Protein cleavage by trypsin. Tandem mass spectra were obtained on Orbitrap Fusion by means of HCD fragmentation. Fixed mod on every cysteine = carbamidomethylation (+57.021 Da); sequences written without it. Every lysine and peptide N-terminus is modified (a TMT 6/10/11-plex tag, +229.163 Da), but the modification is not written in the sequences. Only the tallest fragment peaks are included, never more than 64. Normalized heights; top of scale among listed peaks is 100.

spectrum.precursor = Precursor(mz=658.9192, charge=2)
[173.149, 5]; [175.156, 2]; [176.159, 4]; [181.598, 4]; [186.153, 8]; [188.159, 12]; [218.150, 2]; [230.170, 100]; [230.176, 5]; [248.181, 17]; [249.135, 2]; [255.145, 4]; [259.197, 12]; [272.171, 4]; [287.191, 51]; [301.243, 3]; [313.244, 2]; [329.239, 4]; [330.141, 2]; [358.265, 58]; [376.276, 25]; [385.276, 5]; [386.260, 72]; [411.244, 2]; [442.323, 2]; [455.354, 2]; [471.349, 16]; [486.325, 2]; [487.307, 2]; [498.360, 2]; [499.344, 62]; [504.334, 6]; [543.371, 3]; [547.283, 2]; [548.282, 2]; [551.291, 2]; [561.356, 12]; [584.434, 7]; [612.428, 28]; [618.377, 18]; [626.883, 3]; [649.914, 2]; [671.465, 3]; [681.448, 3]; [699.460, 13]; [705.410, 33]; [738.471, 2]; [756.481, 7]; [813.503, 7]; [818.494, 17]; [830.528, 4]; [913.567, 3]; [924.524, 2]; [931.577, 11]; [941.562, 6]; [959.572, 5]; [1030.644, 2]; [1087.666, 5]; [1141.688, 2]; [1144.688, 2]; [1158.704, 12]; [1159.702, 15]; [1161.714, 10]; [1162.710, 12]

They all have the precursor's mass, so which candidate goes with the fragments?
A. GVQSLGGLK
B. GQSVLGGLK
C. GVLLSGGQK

The answer is C. b and y ions matched to peaks: 6 for A, 4 for B and 16 for C.

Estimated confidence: 0.99
Explained peaks: whole tag at 230.170, a1 at 259.197, b1 at 287.191, SGGQ internal at 330.141, a2 at 358.265, y1 at 376.276, b2 at 386.260, a3 at 471.349, y2-18 at 486.325, y2-17 at 487.307, b3 at 499.344, y2 at 504.334, y3 at 561.356, a4 at 584.434, b4 at 612.428, y4 at 618.377, prec-18(2+) at 649.914, a5 at 671.465, b5-18 at 681.448, b5 at 699.460, y5 at 705.410, b6-18 at 738.471, b6 at 756.481, b7 at 813.503, y6 at 818.494, y7-18 at 913.567, y7 at 931.577, b8 at 941.562, y8 at 1030.644